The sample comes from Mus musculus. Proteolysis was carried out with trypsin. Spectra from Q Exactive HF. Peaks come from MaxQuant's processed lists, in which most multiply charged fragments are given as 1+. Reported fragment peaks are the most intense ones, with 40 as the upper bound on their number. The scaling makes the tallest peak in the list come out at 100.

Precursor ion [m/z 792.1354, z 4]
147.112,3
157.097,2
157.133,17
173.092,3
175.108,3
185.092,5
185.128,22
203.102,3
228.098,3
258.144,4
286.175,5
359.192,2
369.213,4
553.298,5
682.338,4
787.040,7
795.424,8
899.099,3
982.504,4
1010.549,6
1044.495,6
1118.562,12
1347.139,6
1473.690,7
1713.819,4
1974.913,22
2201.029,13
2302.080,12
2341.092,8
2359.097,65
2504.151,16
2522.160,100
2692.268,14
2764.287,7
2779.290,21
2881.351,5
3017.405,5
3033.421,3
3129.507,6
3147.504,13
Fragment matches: y21 (2522.160) | y20 (2359.097) | b2 (185.128) | y24 (2779.290) | a2 (157.133) | y21-H2O (2504.151) | y23 (2692.268) | y18 (2201.029) | y19 (2302.080) | y9 (1118.562) | y20-H2O (2341.092) | y7 (795.424) | y20(3+) (787.040) | y5 (553.298) | b3 (286.175) | TT-H2O internal (185.092) | b4-H2O (369.213) | SGL internal (258.144) | y14 (1713.819) | y6 (682.338) | y1 (147.112) | AT internal (173.092) | TT-CO internal (175.108) | TT internal (203.102) | TSGL internal (359.192)
Candidates, best first:
  IATTSGLYGTNLMEHTEIDHWLEFSATK, 0.99
Chemical formula: C141H213N35O46S; Precursor error: +0.0 ppm; Intensity explained: 78%; Cleavages seen: 14 of 27; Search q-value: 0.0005; Protein match: Bifunctional glutamate/proline--tRNA ligase (Eprs1, Q8CGC7); Residues: 61-88; Protein's organism: Mus musculus; Measured neutral mass: 3164.512 Da; Residues whose order the peaks leave open: I1-A2, G6-L7, N11-E14, H15-D19, H20-W21, F24-T27